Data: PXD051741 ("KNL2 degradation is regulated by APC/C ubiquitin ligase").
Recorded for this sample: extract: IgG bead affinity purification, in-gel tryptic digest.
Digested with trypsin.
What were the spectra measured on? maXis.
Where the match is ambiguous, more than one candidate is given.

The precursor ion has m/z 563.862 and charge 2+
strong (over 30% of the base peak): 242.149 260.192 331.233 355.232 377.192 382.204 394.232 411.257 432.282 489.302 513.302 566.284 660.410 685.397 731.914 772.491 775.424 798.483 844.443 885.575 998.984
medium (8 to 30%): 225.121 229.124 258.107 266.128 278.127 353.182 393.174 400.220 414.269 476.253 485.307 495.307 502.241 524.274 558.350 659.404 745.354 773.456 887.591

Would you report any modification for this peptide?
No, there is none to report.

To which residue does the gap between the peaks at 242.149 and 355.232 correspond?
With a residue mass of 113.084, leucine or isoleucine (L/I) matches the gap of 113.083.

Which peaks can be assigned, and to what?
225.121 = b2-NH3, 242.149 = b2, 260.192 = y2, 331.233 = y3, 355.232 = b3, 414.269 = y4-H2O, 432.282 = y4, 489.302 = y5, 659.404 = y7, 772.491 = y8, 885.575 = y9

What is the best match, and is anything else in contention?
LQILGLGTALK (almost certain, 99%)

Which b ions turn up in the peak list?
b2 and b3.